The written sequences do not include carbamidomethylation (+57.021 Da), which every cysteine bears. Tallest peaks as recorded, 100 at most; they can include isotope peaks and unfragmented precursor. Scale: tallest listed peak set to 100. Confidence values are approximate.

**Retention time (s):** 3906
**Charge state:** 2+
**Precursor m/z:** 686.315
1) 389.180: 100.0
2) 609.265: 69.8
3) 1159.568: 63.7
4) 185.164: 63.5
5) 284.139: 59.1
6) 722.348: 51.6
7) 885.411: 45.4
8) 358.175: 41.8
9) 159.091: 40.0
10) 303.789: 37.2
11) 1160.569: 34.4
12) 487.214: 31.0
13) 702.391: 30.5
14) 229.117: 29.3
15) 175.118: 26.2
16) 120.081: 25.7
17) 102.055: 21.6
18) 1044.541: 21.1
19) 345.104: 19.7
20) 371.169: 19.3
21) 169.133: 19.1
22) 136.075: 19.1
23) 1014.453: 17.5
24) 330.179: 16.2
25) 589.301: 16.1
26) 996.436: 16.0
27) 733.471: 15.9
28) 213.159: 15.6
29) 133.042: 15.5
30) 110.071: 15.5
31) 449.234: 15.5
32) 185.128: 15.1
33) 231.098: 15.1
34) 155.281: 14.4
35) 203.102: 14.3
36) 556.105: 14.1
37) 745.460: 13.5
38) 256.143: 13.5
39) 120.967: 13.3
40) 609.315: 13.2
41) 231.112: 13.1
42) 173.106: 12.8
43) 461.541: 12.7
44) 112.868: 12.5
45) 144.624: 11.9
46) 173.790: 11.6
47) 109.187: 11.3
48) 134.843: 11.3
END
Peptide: (-17.03)-QFVEYLCTNSK
Conf.: high
Elemental formula: C61H90N14O20S; Calculated mass: 1370.6177 Da; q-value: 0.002; Protein match: EGF and laminin G domain-containing protein-like (LOC116295432, A0A6P8HRT5); Protein positions: 524-534; Order not shown by the fragments: Q1-V3, T8-K11
Ion assignments:
y5: 609.27
y6: 722.35
y7: 885.41
b3: 358.18
b4: 487.21
imm. F: 120.08
imm. E: 102.06
imm. Y: 136.08
y8: 1014.45
a3: 330.18
y8-H2O: 996.44
imm. C(cam): 133.04
y4: 449.23
a2: 231.11

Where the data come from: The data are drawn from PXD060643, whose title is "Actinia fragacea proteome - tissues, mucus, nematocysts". The sample was sourced from Actinia fragacea. Recorded for this sample: extract: SDT buffer protein extract, trypsin digest. Digest: trypsin. The fragmentation method was HCD, and the measurements were made on Q Exactive HF.